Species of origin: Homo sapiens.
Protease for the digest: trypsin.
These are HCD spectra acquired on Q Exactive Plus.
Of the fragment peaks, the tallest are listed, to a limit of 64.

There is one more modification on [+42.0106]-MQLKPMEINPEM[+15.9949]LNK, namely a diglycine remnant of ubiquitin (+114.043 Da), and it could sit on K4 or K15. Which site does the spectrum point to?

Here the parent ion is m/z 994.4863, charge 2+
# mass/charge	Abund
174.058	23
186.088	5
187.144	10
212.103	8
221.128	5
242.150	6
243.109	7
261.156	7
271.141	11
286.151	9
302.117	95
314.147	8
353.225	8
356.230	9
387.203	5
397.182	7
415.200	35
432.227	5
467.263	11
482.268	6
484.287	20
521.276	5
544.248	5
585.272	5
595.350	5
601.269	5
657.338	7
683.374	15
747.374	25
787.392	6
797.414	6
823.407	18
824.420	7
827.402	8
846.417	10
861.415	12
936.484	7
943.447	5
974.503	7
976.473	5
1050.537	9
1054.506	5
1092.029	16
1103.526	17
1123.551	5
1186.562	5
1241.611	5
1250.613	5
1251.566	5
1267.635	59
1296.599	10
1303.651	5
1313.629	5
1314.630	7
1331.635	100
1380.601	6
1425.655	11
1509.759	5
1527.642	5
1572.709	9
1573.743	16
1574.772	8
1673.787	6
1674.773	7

It is on K4, making the peptide [+42.0106]-MQLK[+114.0429]PMEINPEM[+15.9949]LNK. Looking at y6 at 747.374, y9 at 1103.526 and y11 at 1331.635, the match is with K4, not with K15.

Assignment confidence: 99%
Fragment annotation: y11 1331.64; b2 302.12; y11-CH4SO 1267.64; b3 415.20; y6 747.37; b1 174.06; int QLK[+114.0429] 484.29; y9 1103.53; y6-CH4SO 683.37; y7 861.42; y3-H2O 356.23; int NP 212.10; y2 261.16; b4 657.34; y8 974.50; y11-NH3 1314.63; y12^2+ 787.39; y7-CH4SO 797.41; int QL 242.15; int PEM[+15.9949]LN 601.27; y11-H2O 1313.63; b9 1241.61; int PMEIN 585.27; a3 387.20; y4 521.28